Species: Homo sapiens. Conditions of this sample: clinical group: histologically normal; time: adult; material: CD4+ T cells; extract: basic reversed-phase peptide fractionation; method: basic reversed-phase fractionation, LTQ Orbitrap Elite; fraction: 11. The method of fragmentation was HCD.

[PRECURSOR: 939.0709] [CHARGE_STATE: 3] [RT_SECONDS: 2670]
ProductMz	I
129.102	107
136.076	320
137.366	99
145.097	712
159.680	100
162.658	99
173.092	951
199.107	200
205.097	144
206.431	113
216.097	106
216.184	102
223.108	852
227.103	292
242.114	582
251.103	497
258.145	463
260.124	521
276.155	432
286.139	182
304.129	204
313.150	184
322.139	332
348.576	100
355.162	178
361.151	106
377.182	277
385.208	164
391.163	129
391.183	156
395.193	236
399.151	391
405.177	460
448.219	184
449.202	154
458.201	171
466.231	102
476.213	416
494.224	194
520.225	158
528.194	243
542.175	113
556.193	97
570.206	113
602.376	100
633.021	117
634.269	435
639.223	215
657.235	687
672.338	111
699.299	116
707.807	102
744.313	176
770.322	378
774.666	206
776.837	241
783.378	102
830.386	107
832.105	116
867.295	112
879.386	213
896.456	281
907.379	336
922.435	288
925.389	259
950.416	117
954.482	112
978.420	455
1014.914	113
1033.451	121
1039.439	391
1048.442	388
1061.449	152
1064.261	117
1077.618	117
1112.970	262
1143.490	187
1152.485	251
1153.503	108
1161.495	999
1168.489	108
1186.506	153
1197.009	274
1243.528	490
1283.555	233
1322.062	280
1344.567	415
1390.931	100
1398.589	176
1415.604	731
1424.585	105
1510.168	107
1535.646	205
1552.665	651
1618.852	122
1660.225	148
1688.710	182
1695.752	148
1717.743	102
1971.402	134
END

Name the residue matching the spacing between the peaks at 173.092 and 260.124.
It works out to 87.032, which fits serine (S) (residue mass 87.032).

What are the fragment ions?
y2 +EK 276.16
y3 +D 391.18
y4 +E 520.23
y5 +N 634.27
y7 +YQ 925.39
y8 +N 1039.44
y9 +F 1186.51
y10 +G 1243.53
y11 +T 1344.57
y12 +A 1415.60
y13 +H 1552.67
y13^2 776.84
y18^2 1048.44
y19^2 +E 1112.97
y20^2 +P 1161.50
y21^2 +A 1197.01
y23^2 +SY 1322.06
b2 +TA 173.09
b3 +S 260.12
b5 +YA 494.22
y1-18 129.10
y2-18 258.15
y6-18 744.31
y7-18 907.38
y9-18 1168.49
y12-17 1398.59
y12-18^2 699.30
y13-17 1535.65
y20-18^2 1152.49
b3-18 242.11
b4-18 405.18
b5-18 476.21
a2 145.10
a5 466.23
internal PE-28 199.11
internal GF 205.10
internal SY-28 223.11
internal PE 227.10
internal SY 251.10
internal ASY-18 304.13
internal ASY 322.14
internal APEG 355.16
internal ATGF 377.18
internal PEGD 399.15
internal PEGDE 528.19
internal PEGDEE 657.24
imm Y 136.08

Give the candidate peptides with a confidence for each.
TASYAPEGDEEIHATGFNYQNEDEK (0.99)

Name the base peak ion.
m/z: 1161.495 | Ion: y20^2 | Description: the last 20 residues (PEGDEEIHATGFNYQNEDEK), charge 2+

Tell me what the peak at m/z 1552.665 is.
m/z 1552.665 corresponds to y13, i.e. the last 13 residues (HATGFNYQNEDEK), charge 1+.

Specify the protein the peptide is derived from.
Puromycin-sensitive aminopeptidase-like protein (NPEPPSL1, A6NEC2), residues 104 to 128 (other genes whose proteins hold it: 1).